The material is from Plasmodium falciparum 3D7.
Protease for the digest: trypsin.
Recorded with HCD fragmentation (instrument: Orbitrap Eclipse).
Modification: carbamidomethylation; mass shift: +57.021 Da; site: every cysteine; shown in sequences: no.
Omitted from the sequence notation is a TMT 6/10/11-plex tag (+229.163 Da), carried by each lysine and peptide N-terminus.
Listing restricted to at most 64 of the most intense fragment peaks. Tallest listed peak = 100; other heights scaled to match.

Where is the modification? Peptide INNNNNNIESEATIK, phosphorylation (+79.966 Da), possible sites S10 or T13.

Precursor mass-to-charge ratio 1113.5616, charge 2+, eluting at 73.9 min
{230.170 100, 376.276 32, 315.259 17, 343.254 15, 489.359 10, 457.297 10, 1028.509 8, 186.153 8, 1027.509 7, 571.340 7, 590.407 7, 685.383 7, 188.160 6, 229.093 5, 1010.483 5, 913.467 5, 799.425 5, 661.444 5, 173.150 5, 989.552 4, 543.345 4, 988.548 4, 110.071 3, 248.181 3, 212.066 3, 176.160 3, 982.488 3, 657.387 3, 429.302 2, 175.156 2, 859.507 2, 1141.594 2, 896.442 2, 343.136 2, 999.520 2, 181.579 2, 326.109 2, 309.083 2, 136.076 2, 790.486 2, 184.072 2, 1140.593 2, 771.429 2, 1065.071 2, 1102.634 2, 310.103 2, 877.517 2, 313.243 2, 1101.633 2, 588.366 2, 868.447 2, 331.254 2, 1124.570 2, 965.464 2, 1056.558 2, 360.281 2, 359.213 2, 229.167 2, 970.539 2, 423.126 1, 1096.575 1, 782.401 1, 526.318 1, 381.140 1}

Site assignment: S10 (INNNNNNIES[Phospho]EATIK). The assignment to S10 agrees with y3+ at 590.407, y4+ at 661.444 and y5+ at 790.486, while the assignment to T13 does not.

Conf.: very strong, 99%
Fragment matches:
mz,ion
229.093,internal NN
230.170,tag ion
315.259,a1+
343.136,internal NNN
343.254,b1+
376.276,y1+
429.302,a2+
457.297,b2+
489.359,y2+
543.345,a3+
571.340,b3+
590.407,y3+
657.387,a4+
661.444,y4+
685.383,b4+
771.429,a5+
782.401,b5-NH3+
790.486,y5+
799.425,b5+
859.507,y6-H3PO4+
896.442,b6-NH3+
913.467,b6+
988.548,y7-H3PO4+
989.552,y7-H3PO4+ M+1
999.520,a7+
1010.483,b7-NH3+
1027.509,b7+
1028.509,b7+ M+1
1101.633,y8-H3PO4+
1102.634,y8-H3PO4+ M+1
1140.593,b8+
1141.594,b8+ M+1